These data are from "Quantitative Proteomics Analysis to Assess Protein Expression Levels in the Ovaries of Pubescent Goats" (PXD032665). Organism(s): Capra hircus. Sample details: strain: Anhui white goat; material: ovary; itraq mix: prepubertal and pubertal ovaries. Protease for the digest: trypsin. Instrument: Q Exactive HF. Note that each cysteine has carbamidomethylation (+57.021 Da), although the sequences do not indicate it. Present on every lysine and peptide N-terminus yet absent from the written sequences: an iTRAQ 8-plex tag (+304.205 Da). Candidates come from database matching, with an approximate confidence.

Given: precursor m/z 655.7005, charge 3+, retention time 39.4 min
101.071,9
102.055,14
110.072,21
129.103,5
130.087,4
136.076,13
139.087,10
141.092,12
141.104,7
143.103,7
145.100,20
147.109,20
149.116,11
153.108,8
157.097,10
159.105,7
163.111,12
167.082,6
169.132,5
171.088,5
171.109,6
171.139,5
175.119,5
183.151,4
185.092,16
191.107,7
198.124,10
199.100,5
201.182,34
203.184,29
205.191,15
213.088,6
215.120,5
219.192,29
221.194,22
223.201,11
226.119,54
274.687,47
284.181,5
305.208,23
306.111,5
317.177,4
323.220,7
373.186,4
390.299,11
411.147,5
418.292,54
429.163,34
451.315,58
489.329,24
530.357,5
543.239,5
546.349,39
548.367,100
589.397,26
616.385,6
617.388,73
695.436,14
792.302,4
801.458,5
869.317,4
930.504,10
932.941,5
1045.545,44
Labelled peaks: 451.315 y1; 548.367 y2; 274.687 y2++; 695.436 y3; 418.292 b1; 489.329 b2; 546.349 b3; 617.388 b4; 930.504 b7; 1045.545 b8; 530.357 y2-H2O; 390.299 a1; 589.397 a4; 157.097 internal-PS-CO; 167.082 internal-PS-H2O; 185.092 internal-PS; 198.124 internal-PQ-CO; 213.088 internal-DP; 226.119 internal-PQ; 373.186 internal-PQF; 101.071 imm. Q; 102.055 imm. E; 305.208 cleaved tag
ID: LAGAPSEDPQFPK
Probability: 0.99
Close rivals: -
Formula: C75[13C]14H141N21[15N]2O26
Matched intensity: 60%
Backbone bonds with an ion: 9 of 12
Order taken from the database: P5-E7, P9-Q10